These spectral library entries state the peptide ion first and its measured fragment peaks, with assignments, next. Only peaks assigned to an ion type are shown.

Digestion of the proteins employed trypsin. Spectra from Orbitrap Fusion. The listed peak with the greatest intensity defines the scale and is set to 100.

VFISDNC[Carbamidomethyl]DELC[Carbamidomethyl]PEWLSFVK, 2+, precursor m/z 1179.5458
159.092	16	W immonium
201.122	15	internal IS
219.149	69	a2+
227.102	10	internal PE
246.181	11	y2+
247.143	90	b2+
393.250	12	y3+
413.184	14	internal PEW
463.219	11	internal FISD
480.281	69	y4+
593.362	31	y5+
779.440	38	y6+
1005.530	100	y8+
1165.557	56	y9+
1278.652	13	y10+
1522.723	29	y12+
1523.728	30	y12+ iso1
Assignment confidence: firm, 99%

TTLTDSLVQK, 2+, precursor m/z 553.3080
84.045	10	Q-NH3 immonium
84.081	8	K-NH3 immonium
86.097	100	L/I immonium
101.071	9	Q immonium
129.102	18	y1-H2O+
130.086	72	y1-NH3+
147.112	17	y1+
175.107	80	a2+
185.091	51	b2-H2O+
187.143	35	internal TL-CO
201.122	5	internal SL
203.102	61	b2+
215.138	17	internal TL
228.134	7	internal VQ
257.160	18	y2-H2O+
258.143	22	y2-NH3+
275.170	27	y2+
298.139	5	internal DSL-H2O
298.174	23	b3-H2O+
304.112	5	internal TDS
316.149	7	internal DSL
374.238	21	y3+
417.195	10	internal LTDS
574.353	20	y5+
689.379	23	y6+
790.426	49	y7+
903.513	37	y8+
Assignment confidence: firm, 99%

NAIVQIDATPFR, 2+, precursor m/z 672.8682
101.071	9	Q immonium
120.081	6	F immonium
158.092	53	a2+
175.119	15	y1+
185.127	6	internal AI
185.165	11	internal IV-CO
186.087	85	b2+
213.159	7	internal IV
228.134	14	internal VQ
271.177	12	a3+
281.160	9	b3-H2O+
282.144	12	b3-NH3+
299.171	100	b3+
341.218	8	internal IVQ
398.238	5	b4+
402.213	17	y3-NH3+
419.241	19	y3+
465.245	7	y8-H2O++
520.288	9	y4+
591.323	37	y5+
706.350	33	y6+
819.436	33	y7+
929.483	8	y8-H2O+
947.491	48	y8+
1046.562	67	y9+
1159.651	12	y10+
Assignment confidence: firm, 99%

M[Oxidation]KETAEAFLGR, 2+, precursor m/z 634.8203
175.118	47	y1+
212.139	45	b2-CH4SO+
276.136	26	b2+
561.300	11	y10++
563.329	39	y5+
692.364	31	y6+
763.408	50	y7+
864.456	100	y8+
975.480	10	y9-H2O+
993.497	100	y9+
Assignment confidence: firm, 99%